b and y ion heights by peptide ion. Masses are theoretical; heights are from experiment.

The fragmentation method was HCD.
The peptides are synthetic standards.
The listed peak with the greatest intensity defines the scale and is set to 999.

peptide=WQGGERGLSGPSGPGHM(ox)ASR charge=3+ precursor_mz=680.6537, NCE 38
m/z: 175.119 | ab: 520 | id: y1; m/z: 262.151 | ab: 180 | id: y2; m/z: 309.145 | ab: 250 | id: y5(2+); m/z: 315.145 | ab: 320 | id: b2; m/z: 333.188 | ab: 484 | id: y3; m/z: 337.656 | ab: 42 | id: y6(2+); m/z: 386.180 | ab: 524 | id: b7(2+); m/z: 386.182 | ab: 524 | id: y7(2+); m/z: 414.693 | ab: 346 | id: y8(2+); m/z: 458.209 | ab: 43 | id: y9(2+)
m/z: 480.223 | ab: 305 | id: y4; m/z: 506.735 | ab: 143 | id: y10(2+); m/z: 535.246 | ab: 128 | id: y11(2+); m/z: 617.282 | ab: 232 | id: y5; m/z: 674.304 | ab: 286 | id: y6; m/z: 741.865 | ab: 70 | id: y15(2+); m/z: 771.353 | ab: 528 | id: b7; m/z: 771.357 | ab: 528 | id: y7; m/z: 806.386 | ab: 44 | id: y16(2+); m/z: 828.378 | ab: 291 | id: y8
m/z: 854.386 | ab: 137 | id: b17(2+); m/z: 863.408 | ab: 999 | id: y18(2+); m/z: 884.437 | ab: 113 | id: b8; m/z: 915.410 | ab: 407 | id: y9; m/z: 927.437 | ab: 355 | id: y19(2+); m/z: 971.469 | ab: 151 | id: b9; m/z: 1012.463 | ab: 180 | id: y10; m/z: 1028.491 | ab: 574 | id: b10; m/z: 1212.576 | ab: 69 | id: b12; m/z: 1269.597 | ab: 240 | id: b13
m/z: 1269.600 | ab: 240 | id: y13

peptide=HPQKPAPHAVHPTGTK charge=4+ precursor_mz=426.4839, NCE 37
m/z: 147.113 | ab: 205 | id: y1; m/z: 214.119 | ab: 18 | id: y6(3+); m/z: 235.119 | ab: 999 | id: b2; m/z: 248.160 | ab: 99 | id: y2; m/z: 252.145 | ab: 239 | id: y5(2+); m/z: 294.666 | ab: 35 | id: b5(2+); m/z: 305.182 | ab: 233 | id: y3; m/z: 320.674 | ab: 43 | id: y6(2+); m/z: 330.185 | ab: 54 | id: b6(2+); m/z: 370.208 | ab: 45 | id: y7(2+)
m/z: 378.711 | ab: 52 | id: b7(2+); m/z: 405.727 | ab: 21 | id: y8(2+); m/z: 406.230 | ab: 451 | id: y4; m/z: 447.241 | ab: 51 | id: b8(2+); m/z: 474.257 | ab: 353 | id: y9(2+); m/z: 482.759 | ab: 61 | id: b9(2+); m/z: 491.272 | ab: 24 | id: b4; m/z: 503.282 | ab: 553 | id: y5; m/z: 522.783 | ab: 98 | id: y10(2+); m/z: 532.293 | ab: 58 | id: b10(2+)
m/z: 558.301 | ab: 24 | id: y11(2+); m/z: 606.828 | ab: 25 | id: y12(2+); m/z: 640.341 | ab: 107 | id: y6; m/z: 659.362 | ab: 37 | id: b6; m/z: 739.410 | ab: 91 | id: y7; m/z: 756.415 | ab: 30 | id: b7; m/z: 810.447 | ab: 189 | id: y8; m/z: 947.506 | ab: 63 | id: y9; m/z: 1044.558 | ab: 50 | id: y10; m/z: 1063.580 | ab: 19 | id: b10

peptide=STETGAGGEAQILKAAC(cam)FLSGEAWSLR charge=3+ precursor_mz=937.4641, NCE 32
m/z: 175.119 | ab: 452 | id: y1; m/z: 189.087 | ab: 349 | id: b2; m/z: 318.130 | ab: 154 | id: b3; m/z: 375.235 | ab: 218 | id: y3; m/z: 419.177 | ab: 176 | id: b4; m/z: 476.199 | ab: 69 | id: b5; m/z: 547.236 | ab: 77 | id: b6; m/z: 561.314 | ab: 173 | id: y4; m/z: 632.352 | ab: 320 | id: y5; m/z: 761.394 | ab: 133 | id: y6
m/z: 798.404 | ab: 233 | id: y14(2+); m/z: 818.416 | ab: 585 | id: y7; m/z: 905.448 | ab: 999 | id: y8; m/z: 911.488 | ab: 78 | id: y16(2+); m/z: 975.517 | ab: 81 | id: y17(2+); m/z: 1018.532 | ab: 457 | id: y9; m/z: 1104.068 | ab: 93 | id: y20(2+); m/z: 1132.578 | ab: 284 | id: y21(2+); m/z: 1165.600 | ab: 341 | id: y10; m/z: 1196.608 | ab: 194 | id: y23(2+)
m/z: 1247.131 | ab: 125 | id: y24(2+); m/z: 1325.631 | ab: 296 | id: y11; m/z: 1396.668 | ab: 304 | id: y12; m/z: 1467.705 | ab: 390 | id: y13; m/z: 1595.800 | ab: 105 | id: y14

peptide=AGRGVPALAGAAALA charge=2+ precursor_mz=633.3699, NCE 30
m/z: 129.066 | ab: 12 | id: b2; m/z: 203.139 | ab: 125 | id: y2; m/z: 274.176 | ab: 30 | id: y3; m/z: 361.719 | ab: 62 | id: b8(2+); m/z: 397.238 | ab: 116 | id: b9(2+); m/z: 425.748 | ab: 744 | id: b10(2+); m/z: 441.257 | ab: 55 | id: b5; m/z: 461.267 | ab: 999 | id: b11(2+); m/z: 496.785 | ab: 660 | id: b12(2+); m/z: 532.304 | ab: 121 | id: b13(2+)
m/z: 597.851 | ab: 217 | id: y14(2+); m/z: 609.347 | ab: 25 | id: b7; m/z: 722.431 | ab: 70 | id: b8; m/z: 793.468 | ab: 71 | id: b9; m/z: 850.489 | ab: 58 | id: b10; m/z: 921.526 | ab: 73 | id: b11; m/z: 1063.601 | ab: 225 | id: b13

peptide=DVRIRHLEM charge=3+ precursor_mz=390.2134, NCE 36
m/z: 150.058 | ab: 544 | id: y1; m/z: 215.103 | ab: 13 | id: b2; m/z: 279.101 | ab: 10 | id: y2; m/z: 320.698 | ab: 237 | id: b5(2+); m/z: 371.204 | ab: 45 | id: b3; m/z: 389.228 | ab: 999 | id: b6(2+); m/z: 445.770 | ab: 380 | id: b7(2+); m/z: 477.769 | ab: 13 | id: y7(2+); m/z: 484.288 | ab: 11 | id: b4; m/z: 510.291 | ab: 399 | id: b8(2+)
m/z: 527.303 | ab: 8 | id: y8(2+); m/z: 640.389 | ab: 187 | id: b5; m/z: 777.448 | ab: 12 | id: b6

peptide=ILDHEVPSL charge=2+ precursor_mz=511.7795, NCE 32
m/z: 110.071 | ab: 121 | id: imm. H; m/z: 132.102 | ab: 272 | id: y1; m/z: 219.134 | ab: 155 | id: y2; m/z: 227.175 | ab: 31 | id: b2; m/z: 304.656 | ab: 36 | id: b5(2+); m/z: 316.187 | ab: 453 | id: y3; m/z: 342.202 | ab: 14 | id: b3; m/z: 354.190 | ab: 23 | id: b6(2+); m/z: 402.716 | ab: 36 | id: b7(2+); m/z: 415.255 | ab: 16 | id: y4
m/z: 479.261 | ab: 140 | id: b4; m/z: 608.304 | ab: 757 | id: b5; m/z: 707.372 | ab: 999 | id: b6; m/z: 804.425 | ab: 24 | id: b7; m/z: 891.457 | ab: 77 | id: b8; m/z: 909.468 | ab: 14 | id: y8

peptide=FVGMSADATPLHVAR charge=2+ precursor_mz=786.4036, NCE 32
m/z: 175.119 | ab: 129 | id: y1; m/z: 246.156 | ab: 159 | id: y2; m/z: 247.144 | ab: 320 | id: b2; m/z: 304.166 | ab: 853 | id: b3; m/z: 345.224 | ab: 134 | id: y3; m/z: 397.238 | ab: 16 | id: y7(2+); m/z: 432.756 | ab: 23 | id: y8(2+); m/z: 435.206 | ab: 29 | id: b4; m/z: 482.283 | ab: 167 | id: y4; m/z: 490.270 | ab: 40 | id: y9(2+)
m/z: 522.238 | ab: 28 | id: b5; m/z: 525.788 | ab: 31 | id: y10(2+); m/z: 569.304 | ab: 97 | id: y11(2+); m/z: 593.275 | ab: 16 | id: b6; m/z: 595.367 | ab: 44 | id: y5; m/z: 634.824 | ab: 43 | id: y12(2+); m/z: 663.335 | ab: 179 | id: y13(2+); m/z: 663.829 | ab: 52 | id: b13(2+); m/z: 692.420 | ab: 999 | id: y6; m/z: 708.302 | ab: 27 | id: b7
m/z: 712.869 | ab: 60 | id: y14(2+); m/z: 779.339 | ab: 16 | id: b8; m/z: 793.468 | ab: 386 | id: y7; m/z: 864.505 | ab: 610 | id: y8; m/z: 880.387 | ab: 18 | id: b9; m/z: 979.532 | ab: 635 | id: y9; m/z: 1050.569 | ab: 501 | id: y10; m/z: 1137.601 | ab: 962 | id: y11; m/z: 1227.583 | ab: 31 | id: b12; m/z: 1268.642 | ab: 110 | id: y12
m/z: 1325.663 | ab: 702 | id: y13; m/z: 1326.651 | ab: 239 | id: b13; m/z: 1424.731 | ab: 14 | id: y14

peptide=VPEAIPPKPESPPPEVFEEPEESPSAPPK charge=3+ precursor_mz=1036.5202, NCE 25
m/z: 341.218 | ab: 239 | id: y3; m/z: 397.208 | ab: 260 | id: b4; m/z: 510.292 | ab: 588 | id: b5; m/z: 519.759 | ab: 149 | id: y10(2+); m/z: 596.340 | ab: 87 | id: y6; m/z: 670.366 | ab: 68 | id: b13(2+); m/z: 683.372 | ab: 91 | id: y7; m/z: 783.414 | ab: 69 | id: b15(2+); m/z: 832.948 | ab: 180 | id: b16(2+); m/z: 933.444 | ab: 89 | id: y17(2+)
m/z: 971.004 | ab: 141 | id: b18(2+); m/z: 981.970 | ab: 252 | id: y18(2+); m/z: 1035.525 | ab: 189 | id: b19(2+); m/z: 1038.510 | ab: 586 | id: y10; m/z: 1145.620 | ab: 149 | id: b11; m/z: 1167.553 | ab: 225 | id: y11; m/z: 1296.595 | ab: 115 | id: y12; m/z: 1299.634 | ab: 999 | id: y24(2+); m/z: 1443.664 | ab: 153 | id: y13